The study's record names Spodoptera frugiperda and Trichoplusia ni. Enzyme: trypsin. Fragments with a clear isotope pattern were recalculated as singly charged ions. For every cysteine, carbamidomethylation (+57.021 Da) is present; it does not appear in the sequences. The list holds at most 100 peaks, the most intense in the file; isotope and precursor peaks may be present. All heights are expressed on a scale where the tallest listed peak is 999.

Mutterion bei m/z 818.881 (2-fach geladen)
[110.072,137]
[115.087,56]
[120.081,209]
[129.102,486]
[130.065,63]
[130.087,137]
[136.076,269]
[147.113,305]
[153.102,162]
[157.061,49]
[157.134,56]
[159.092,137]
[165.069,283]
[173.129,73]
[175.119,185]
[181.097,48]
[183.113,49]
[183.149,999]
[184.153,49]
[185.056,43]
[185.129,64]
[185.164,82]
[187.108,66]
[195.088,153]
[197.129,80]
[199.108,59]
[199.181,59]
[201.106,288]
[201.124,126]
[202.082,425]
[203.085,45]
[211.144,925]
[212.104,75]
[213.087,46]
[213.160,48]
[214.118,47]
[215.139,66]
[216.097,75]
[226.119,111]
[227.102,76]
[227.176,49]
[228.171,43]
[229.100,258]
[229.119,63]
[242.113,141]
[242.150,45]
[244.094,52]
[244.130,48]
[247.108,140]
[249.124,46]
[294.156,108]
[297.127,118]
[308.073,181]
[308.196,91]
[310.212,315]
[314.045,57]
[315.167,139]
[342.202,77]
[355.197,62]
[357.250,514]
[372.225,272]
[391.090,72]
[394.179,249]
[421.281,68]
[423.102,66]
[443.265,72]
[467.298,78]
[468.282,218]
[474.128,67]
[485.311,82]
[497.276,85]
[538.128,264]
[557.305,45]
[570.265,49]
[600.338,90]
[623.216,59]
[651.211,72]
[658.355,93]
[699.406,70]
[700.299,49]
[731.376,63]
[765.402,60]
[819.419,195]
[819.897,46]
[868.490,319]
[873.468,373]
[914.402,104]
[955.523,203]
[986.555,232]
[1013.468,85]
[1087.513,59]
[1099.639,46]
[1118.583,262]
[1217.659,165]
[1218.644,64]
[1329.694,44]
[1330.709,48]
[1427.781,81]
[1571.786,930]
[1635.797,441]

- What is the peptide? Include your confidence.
  M[+15.9949]CDDLLSSVDQPLK - 0.99

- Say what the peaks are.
    129.102 y1-H2O+
  130.087 y1-NH3+
  147.113 y1+
  308.073 b2+
  357.250 y3+
  423.102 b3+
  467.298 y4-H2O+
  468.282 y4-NH3+
  474.128 b4-CH4SO+
  485.311 y4+
  538.128 b4+
  600.338 y5+
  623.216 a5+
  651.211 b5+
  699.406 y6+
  700.299 b6-CH4SO+
  873.468 y8+
  986.555 y9+
  1099.639 y10+
  1329.694 y12+
  1330.709 y12+ isotope

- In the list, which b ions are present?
  b2, b3, b4 and b5.

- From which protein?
  F-actin-capping protein subunit beta (LOC118271916, A0A9R0D861, Spodoptera frugiperda), residues 35 to 48; it is shared, with other genes numbering 2.

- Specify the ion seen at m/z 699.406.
  At m/z 699.406 the ion is y6+, which denotes the last 6 residues (VDQPLK), charge 1+.